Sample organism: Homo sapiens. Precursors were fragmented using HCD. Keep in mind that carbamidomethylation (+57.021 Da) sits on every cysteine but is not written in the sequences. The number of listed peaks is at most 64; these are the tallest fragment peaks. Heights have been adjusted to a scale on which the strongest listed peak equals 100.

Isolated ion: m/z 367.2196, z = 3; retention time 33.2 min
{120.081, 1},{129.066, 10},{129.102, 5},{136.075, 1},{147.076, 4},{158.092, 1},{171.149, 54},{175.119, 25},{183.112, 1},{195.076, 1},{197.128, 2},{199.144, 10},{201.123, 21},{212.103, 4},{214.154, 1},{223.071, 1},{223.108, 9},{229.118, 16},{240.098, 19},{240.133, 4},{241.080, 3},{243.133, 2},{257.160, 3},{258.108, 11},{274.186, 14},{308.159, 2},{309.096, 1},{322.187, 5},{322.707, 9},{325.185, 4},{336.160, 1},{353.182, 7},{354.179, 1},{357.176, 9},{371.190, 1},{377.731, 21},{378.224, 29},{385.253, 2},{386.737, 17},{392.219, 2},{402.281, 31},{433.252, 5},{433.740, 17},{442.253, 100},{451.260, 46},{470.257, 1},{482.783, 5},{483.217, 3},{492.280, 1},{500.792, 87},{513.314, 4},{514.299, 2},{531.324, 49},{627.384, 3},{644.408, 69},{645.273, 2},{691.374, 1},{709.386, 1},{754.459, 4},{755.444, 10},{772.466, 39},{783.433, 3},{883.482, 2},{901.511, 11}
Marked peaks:
| m/z | ion |
|---|---|
| 175.119 | y1 +R |
| 274.186 | y2 +V |
| 531.324 | y4 +KE |
| 644.408 | y5 +L |
| 322.707 | y5^2+ |
| 772.466 | y6 +Q |
| 386.737 | y6^2+ |
| 901.511 | y7 +E |
| 451.260 | y7^2+ |
| 500.792 | y8^2+ +V |
| 199.144 | b2 +VV |
| 158.092 | y1-NH3 |
| 257.160 | y2-NH3 |
| 513.314 | y4-H2O |
| 514.299 | y4-NH3 |
| 627.384 | y5-NH3 |
| 754.459 | y6-H2O |
| 755.444 | y6-NH3 |
| 377.731 | y6-H2O^2+ |
| 378.224 | y6-NH3^2+ |
| 442.253 | y7-H2O^2+ |
| 492.280 | y8-NH3^2+ |
| 171.149 | a2 |
| 201.123 | int VE-CO |
| 229.118 | int VE |
| 240.098 | int EQ-H2O |
| 258.108 | int EQ |
| 353.182 | int EQL-H2O |
| 357.176 | int VEQ |
| 371.190 | int EQL |
| 470.257 | int VEQL |
Likeliest peptide: VVEQLKEVR
P(correct): 0.70
Also possible: VVEQLEKVR (0.30)
These differ by one swap of neighbours.